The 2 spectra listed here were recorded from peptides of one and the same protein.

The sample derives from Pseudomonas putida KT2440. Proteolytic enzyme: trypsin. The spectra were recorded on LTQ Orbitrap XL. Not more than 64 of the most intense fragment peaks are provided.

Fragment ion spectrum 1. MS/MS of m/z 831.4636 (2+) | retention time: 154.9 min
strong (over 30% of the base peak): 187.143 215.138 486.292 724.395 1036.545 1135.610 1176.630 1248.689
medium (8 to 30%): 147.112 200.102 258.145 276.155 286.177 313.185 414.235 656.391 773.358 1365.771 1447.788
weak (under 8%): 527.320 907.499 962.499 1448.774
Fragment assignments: y1+ +K at 147.11 | y2+ +E at 276.16 | y4+ +PI at 486.29 | y6+ +GL at 656.39 | y8+ +NH at 907.50 | y9+ +E at 1036.55 | y10+ +V at 1135.61 | y11+ +L at 1248.69 | y13+ +AQ at 1447.79 | y13++ at 724.40 | b2+ +TI at 215.14 | b3+ +A at 286.18 | b4+ +Q at 414.24 | b5+ +L at 527.32 | b11+ at 1176.63 | y2-H2O+ at 258.15 | a2+ at 187.14 | internal AQ at 200.10 | internal IAQ at 313.19
Likeliest peptide: TIAQLVENHGLPIEK (confidence 99%)

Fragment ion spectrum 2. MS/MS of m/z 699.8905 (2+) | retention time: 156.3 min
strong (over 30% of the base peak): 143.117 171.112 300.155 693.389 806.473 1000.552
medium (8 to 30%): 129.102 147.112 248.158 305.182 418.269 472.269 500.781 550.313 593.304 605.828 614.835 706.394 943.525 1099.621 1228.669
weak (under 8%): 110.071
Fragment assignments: y1+ +K at 147.11 | y2+ +T at 248.16 | y3+ +G at 305.18 | y4+ +L at 418.27 | y6+ +FQ at 693.39 | y7+ +I at 806.47 | y8+ +H at 943.53 | y8++ at 472.27 | y9+ +G at 1000.55 | y9++ at 500.78 | y10+ +V at 1099.62 | y10++ at 550.31 | y11+ +E at 1228.67 | y11++ at 614.84 | b2+ +GI at 171.11 | b3+ +E at 300.16 | b6+ +VGH at 593.30 | b7+ +I at 706.39 | y1-H2O+ at 129.10 | y11-H2O++ at 605.83 | a2+ at 143.12 | H immonium at 110.07
Likeliest peptide: GIEVGHIFQLGTK (confidence 99%)

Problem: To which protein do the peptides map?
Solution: Proline--tRNA ligase (proS, Q88NK2).

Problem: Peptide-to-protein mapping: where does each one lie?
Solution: TIAQLVENHGLPIEK (262-276), GIEVGHIFQLGTK (406-418).

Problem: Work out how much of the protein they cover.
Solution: covered=28; length=571 residues; coverage=5%